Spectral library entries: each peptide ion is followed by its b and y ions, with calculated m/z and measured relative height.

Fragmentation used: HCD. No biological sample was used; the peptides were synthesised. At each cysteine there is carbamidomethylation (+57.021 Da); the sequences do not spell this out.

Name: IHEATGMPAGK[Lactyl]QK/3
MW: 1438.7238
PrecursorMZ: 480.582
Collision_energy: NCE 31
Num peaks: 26
147.113 64 y1
226.119 27 b4^2+
251.150 136 b2
266.658 5 y4^2+
275.171 102 y2
276.642 1 b5^2+
302.177 9 y5^2+
305.153 5 b6^2+
350.703 999 y6^2+
370.673 14 b7^2+
380.193 107 b3
416.223 11 y7^2+
419.200 26 b8^2+
451.230 68 b4
475.287 36 y3
483.229 5 b10^2+
532.309 442 y4
552.278 27 b5
603.346 468 y5
609.299 540 b6
647.316 34 b12^2+
700.399 751 y6
740.340 274 b7
831.439 9 y7
888.461 3 y8
908.429 1 b9

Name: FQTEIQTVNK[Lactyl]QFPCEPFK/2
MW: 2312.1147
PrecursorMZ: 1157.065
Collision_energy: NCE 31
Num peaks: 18
147.113 156 y1
276.134 999 b2
294.181 102 y2
377.182 302 b3
391.234 820 y3
506.225 574 b4
520.277 151 y4
619.309 184 b5
747.367 30 b6
848.415 126 b7
924.428 17 y7
947.483 51 b8
968.977 38 y15^2+
1052.487 26 y8
1061.526 25 b9
1261.642 52 b10
1536.769 18 b12
2019.948 38 b16

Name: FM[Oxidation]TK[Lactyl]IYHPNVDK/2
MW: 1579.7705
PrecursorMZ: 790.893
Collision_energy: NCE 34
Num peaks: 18
147.113 187 y1
262.140 306 y2
295.111 291 b2
361.208 96 y3
396.159 91 b3
475.251 123 y4
572.304 999 y5
593.317 35 y9^2+
596.275 71 b4
643.841 39 y10^2+
709.359 248 b5
709.363 248 y6
872.422 338 b6
872.426 338 y7
985.510 246 y8
1009.481 36 b7
1185.626 178 y9
1286.674 381 y10

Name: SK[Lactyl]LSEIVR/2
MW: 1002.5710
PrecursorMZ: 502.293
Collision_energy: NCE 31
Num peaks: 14
175.119 252 y1
274.187 50 y2
288.155 525 b2
387.271 86 y3
401.239 89 b3
458.777 37 y7^2+
488.271 14 b4
516.314 61 y4
603.346 657 y5
617.314 20 b5
716.430 999 y6
730.398 2 b6
829.467 7 b7
916.546 16 y7

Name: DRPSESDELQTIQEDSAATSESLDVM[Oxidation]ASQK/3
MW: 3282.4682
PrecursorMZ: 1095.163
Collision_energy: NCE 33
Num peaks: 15
147.113 193 y1
181.605 999 y3^2+
433.241 368 y4
515.228 254 b9^2+
794.371 419 y7
916.364 551 b8
994.487 431 y9
1029.448 708 b9
1123.530 464 y10
1157.507 995 b10
1210.562 443 y11
1258.555 669 b11
1311.610 385 y12
1371.639 540 b12
1382.647 396 y13

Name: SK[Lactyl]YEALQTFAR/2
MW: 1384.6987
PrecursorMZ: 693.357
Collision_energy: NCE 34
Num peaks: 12
175.119 374 y1
246.156 39 y2
288.155 454 b2
393.224 47 y3
451.219 131 b3
494.272 99 y4
580.261 18 b4
622.331 160 y5
735.415 181 y6
806.452 350 y7
935.495 459 y8
1098.558 999 y9

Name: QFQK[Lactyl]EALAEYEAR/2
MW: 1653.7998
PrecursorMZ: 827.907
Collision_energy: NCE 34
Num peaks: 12
175.119 999 y1
246.156 301 y2
276.134 143 b2
404.193 134 b3
538.262 249 y4
667.305 217 y5
738.342 419 y6
851.426 399 y7
922.463 778 y8
1051.505 681 y9
1251.622 500 y10
1379.680 317 y11

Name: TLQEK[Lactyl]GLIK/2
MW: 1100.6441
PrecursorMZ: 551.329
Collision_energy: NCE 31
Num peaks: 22
147.113 630 y1
215.139 582 b2
260.197 226 y2
315.713 22 y5^2+
343.198 85 b3
365.193 32 b6^2+
373.281 79 y3
380.234 2 y6^2+
421.735 7 b7^2+
430.302 362 y4
444.263 153 y7^2+
472.240 29 b4
478.277 7 b8^2+
500.806 67 y8^2+
630.419 316 y5
672.356 21 b5
729.378 15 b6
759.461 489 y6
842.462 29 b7
887.520 999 y7
955.546 3 b8
1000.604 55 y8

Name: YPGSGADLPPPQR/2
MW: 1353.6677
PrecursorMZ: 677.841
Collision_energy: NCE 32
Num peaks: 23
175.119 387 y1
261.123 134 b2
303.178 61 y2
318.145 64 b3
354.214 8 y6^2+
400.230 95 y3
405.177 13 b4
497.283 334 y4
519.272 114 y10^2+
594.336 999 y5
596.309 342 y12^2+
648.262 56 b7
707.420 97 y6
761.346 37 b8
822.447 87 y7
858.399 5 b9
893.484 66 y8
950.505 56 y9
955.452 12 b10
1037.537 29 y10
1052.505 3 b11
1094.559 38 y11
1191.612 4 y12

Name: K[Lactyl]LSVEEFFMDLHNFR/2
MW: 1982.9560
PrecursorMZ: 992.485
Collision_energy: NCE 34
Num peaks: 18
175.119 356 y1
314.207 700 b2
322.187 151 y2
401.239 776 b3
436.230 227 y3
573.289 321 y4
629.350 69 b5
686.373 999 y5
792.369 48 y12^2+
801.400 379 y6
932.441 510 y7
1079.509 520 y8
1226.578 687 y9
1355.620 559 y10
1484.663 787 y11
1583.731 267 y12
1670.763 788 y13
1783.847 71 y14

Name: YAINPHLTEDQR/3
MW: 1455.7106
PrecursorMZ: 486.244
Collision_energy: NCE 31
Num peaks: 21
175.119 101 y1
235.108 730 b2
303.178 999 y2
324.651 3 y5^2+
348.677 21 b6^2+
381.193 6 y6^2+
418.204 50 y3
449.723 539 y7^2+
455.743 1 b8^2+
498.249 750 y8^2+
547.247 80 y4
555.270 152 y9^2+
577.777 2 b10^2+
611.812 172 y10^2+
647.331 312 y11^2+
648.295 389 y5
696.346 11 b6
761.379 400 y6
898.438 118 y7
995.490 245 y8
1109.533 29 y9

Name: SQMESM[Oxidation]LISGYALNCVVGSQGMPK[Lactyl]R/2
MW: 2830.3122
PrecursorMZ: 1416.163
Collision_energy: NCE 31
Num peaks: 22
175.119 999 y1
216.098 359 b2
347.138 294 b3
375.235 53 y2
472.288 991 y3
476.181 35 b4
563.213 102 b5
603.328 149 y4
660.350 231 y5
710.248 79 b6
788.408 278 y6
823.332 333 b7
875.440 101 y7
904.943 86 y16^2+
932.462 942 y8
936.417 285 b8
1031.530 346 y9
1080.470 33 b10
1329.108 130 b24^2+
1517.756 58 y13
1808.878 86 y16
1895.910 32 y17

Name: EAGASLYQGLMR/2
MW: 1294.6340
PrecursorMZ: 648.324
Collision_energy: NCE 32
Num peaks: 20
175.119 280 y1
201.087 266 b2
258.108 204 b3
306.159 120 y2
329.146 41 b4
384.197 45 y6^2+
416.178 5 b5
476.265 384 y4
529.262 12 b6
548.284 26 y10^2+
604.324 525 y5
767.387 999 y6
820.384 31 b8
877.405 13 b9
880.471 248 y7
967.503 669 y8
990.489 13 b10
1038.540 67 y9
1095.562 349 y10
1166.599 5 y11

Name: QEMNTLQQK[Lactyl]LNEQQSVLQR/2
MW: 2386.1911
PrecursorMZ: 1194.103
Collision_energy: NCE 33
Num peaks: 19
175.119 473 y1
258.108 329 b2
303.178 240 y2
389.149 138 b3
416.262 597 y3
503.192 52 b4
515.330 130 y4
602.362 373 y5
604.240 100 b5
730.421 243 y6
858.479 405 y7
987.522 309 y8
1101.565 999 y9
1214.649 822 y10
1414.765 635 y11
1542.823 532 y12
1670.882 473 y13
1783.966 134 y14
1885.014 77 y15